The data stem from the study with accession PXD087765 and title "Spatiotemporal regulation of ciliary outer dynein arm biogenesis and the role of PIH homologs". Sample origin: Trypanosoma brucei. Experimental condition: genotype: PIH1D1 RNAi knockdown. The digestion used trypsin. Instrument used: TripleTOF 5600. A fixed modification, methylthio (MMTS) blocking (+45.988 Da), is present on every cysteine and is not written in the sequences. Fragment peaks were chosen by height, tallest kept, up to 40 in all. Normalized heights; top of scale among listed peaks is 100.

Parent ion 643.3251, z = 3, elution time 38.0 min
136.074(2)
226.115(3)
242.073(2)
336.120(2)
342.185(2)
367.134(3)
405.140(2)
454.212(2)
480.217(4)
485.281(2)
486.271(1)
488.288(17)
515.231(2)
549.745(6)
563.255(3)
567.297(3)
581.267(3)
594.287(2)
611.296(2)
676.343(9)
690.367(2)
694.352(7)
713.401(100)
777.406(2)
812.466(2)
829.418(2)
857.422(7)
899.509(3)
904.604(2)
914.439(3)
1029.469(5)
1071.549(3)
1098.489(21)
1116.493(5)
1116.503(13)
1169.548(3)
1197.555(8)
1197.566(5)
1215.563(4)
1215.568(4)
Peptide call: DNHITIYGDSVPQPMLK
Match probability: 0.99
Modified residues: none | Elemental formula: C85H134N22O27S | Calculated monoisotopic mass: 1926.9509 Da | Intensity explained: 85% | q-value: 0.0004 | Taxon: Trypanosoma brucei
Fragment ions:
136.074(2) [immonium Y]
226.115(3) [int. PQ]
242.073(2) [none]
336.120(2) [int. YGD]
342.185(2) [int. PML]
367.134(3) [b3]
405.140(2) [none]
454.212(2) [int. PQPM]
480.217(4) [b4]
485.281(2) [none]
486.271(1) [none]
488.288(17) [y4]
515.231(2) [b9(2+)]
549.745(6) [b10-H2O(2+)]
563.255(3) [b5-H2O]
567.297(3) [int. PQPML]
581.267(3) [b5]
594.287(2) [none]
611.296(2) [none]
676.343(9) [b6-H2O]
690.367(2) [none]
694.352(7) [b6]
713.401(100) [y6]
777.406(2) [none]
812.466(2) [y7]
829.418(2) [a7]
857.422(7) [b7]
899.509(3) [y8]
904.604(2) [none]
914.439(3) [b8]
1029.469(5) [b9]
1071.549(3) [y10]
1098.489(21) [b10-H2O]
1116.493(5) [b10]
1116.503(13) [none]
1169.548(3) [none]
1197.555(8) [b11-H2O]
1197.566(5) [none]
1215.563(4) [b11]
1215.568(4) [none]